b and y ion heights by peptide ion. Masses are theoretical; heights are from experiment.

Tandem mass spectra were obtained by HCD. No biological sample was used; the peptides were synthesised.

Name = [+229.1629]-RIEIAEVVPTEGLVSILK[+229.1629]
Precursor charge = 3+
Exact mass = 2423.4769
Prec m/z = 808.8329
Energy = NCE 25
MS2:
376.276: 36 (y1), 394.776: 2 (y5 2+), 471.285: 7 (b6 2+), 489.360: 66 (y2)
520.819: 29 (b7 2+), 570.353: 100 (b8 2+), 602.444: 25 (y3), 618.879: 5 (b9 2+)
643.400: 57 (y10 2+), 669.403: 7 (b10 2+), 689.476: 89 (y4), 692.934: 7 (y11 2+)
733.924: 30 (b11 2+), 762.435: 38 (b12 2+), 788.544: 43 (y5), 818.977: 82 (b13 2+)
868.511: 95 (b14 2+), 901.628: 5 (y6), 912.027: 43 (b15 2+), 941.562: 4 (b6)
958.650: 18 (y7), 968.569: 21 (b16 2+), 1025.111: 21 (b17 2+), 1040.630: 11 (b7)
1087.692: 5 (y8), 1139.699: 54 (b8), 1188.740: 4 (y9), 1285.793: 38 (y10)
1384.861: 2 (y11), 1466.842: 2 (b11), 1523.863: 4 (b12), 1636.947: 4 (b13)

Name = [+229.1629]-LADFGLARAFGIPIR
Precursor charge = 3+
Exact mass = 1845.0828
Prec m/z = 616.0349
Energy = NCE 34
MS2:
175.119: 57 (y1), 529.318: 71 (b3), 659.393: 100 (y12 2+), 731.424: 29 (b12 2+)
836.493: 14 (b14 2+), 846.492: 14 (b6)

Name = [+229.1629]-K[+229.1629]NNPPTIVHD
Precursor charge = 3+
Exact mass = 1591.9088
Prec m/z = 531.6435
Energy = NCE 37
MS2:
271.104: 58 (y2), 294.218: 2 (b1 2+), 351.239: 3 (b2 2+), 370.172: 5 (y3)
408.261: 43 (b3 2+), 456.787: 18 (b4 2+), 505.313: 3 (b5 2+), 555.837: 100 (b6 2+)
587.428: 1 (b1), 612.379: 51 (b7 2+), 661.913: 18 (b8 2+), 701.471: 2 (b2)
778.409: 2 (y7), 815.514: 8 (b3), 1110.667: 1 (b6)

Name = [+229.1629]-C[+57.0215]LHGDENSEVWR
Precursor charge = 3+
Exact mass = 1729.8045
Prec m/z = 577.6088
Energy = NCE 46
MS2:
175.119: 46 (y1), 320.676: 15 (b3 2+), 349.186: 6 (b4 2+), 361.198: 11 (y2)
390.201: 100 (b1), 406.700: 21 (b5 2+), 460.267: 11 (y3), 471.221: 4 (b6 2+)
503.285: 44 (b2), 528.242: 2 (b7 2+), 589.309: 5 (y4), 640.344: 4 (b3)
676.341: 7 (y5), 697.365: 2 (b4), 790.384: 6 (y6), 812.392: 4 (b5)
919.427: 4 (y7), 1034.454: 1 (y8), 1091.475: 6 (y9)

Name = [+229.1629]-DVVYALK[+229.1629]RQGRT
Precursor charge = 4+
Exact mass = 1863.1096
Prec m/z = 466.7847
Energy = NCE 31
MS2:
333.188: 6 (y3), 345.197: 28 (b1), 441.268: 78 (y9 3+), 444.266: 100 (b2)
461.247: 11 (y4), 468.631: 17 (b8 3+), 474.291: 11 (y10 3+), 507.314: 44 (y11 3+)
530.324: 11 (b10 3+), 543.334: 89 (b3), 544.349: 22 (y7 2+), 579.867: 6 (y8 2+)
624.392: 6 (b7 2+), 661.399: 11 (y9 2+), 706.397: 22 (b4), 710.933: 6 (y10 2+)
777.434: 17 (b5)

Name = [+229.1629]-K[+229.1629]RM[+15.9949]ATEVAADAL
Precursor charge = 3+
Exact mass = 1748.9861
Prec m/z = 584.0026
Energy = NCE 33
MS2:
132.102: 30 (y1), 203.139: 24 (y2), 318.166: 3 (y3), 596.350: 11 (b6 2+)
645.884: 14 (b7 2+), 681.402: 32 (b8 2+), 716.921: 20 (b9 2+), 774.434: 100 (b10 2+)
809.953: 28 (b11 2+)

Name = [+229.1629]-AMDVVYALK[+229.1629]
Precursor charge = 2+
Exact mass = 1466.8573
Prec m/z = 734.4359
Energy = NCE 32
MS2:
301.207: 32 (b1), 376.276: 61 (y1), 432.248: 19 (b2), 489.360: 34 (y2)
547.275: 100 (b3), 560.397: 33 (y3), 646.343: 39 (b4), 723.460: 52 (y4)
745.412: 54 (b5), 822.529: 33 (y5), 908.475: 26 (b6), 921.597: 46 (y6)
979.512: 26 (b7), 1036.624: 12 (y7), 1092.596: 18 (b8), 1167.665: 12 (y8)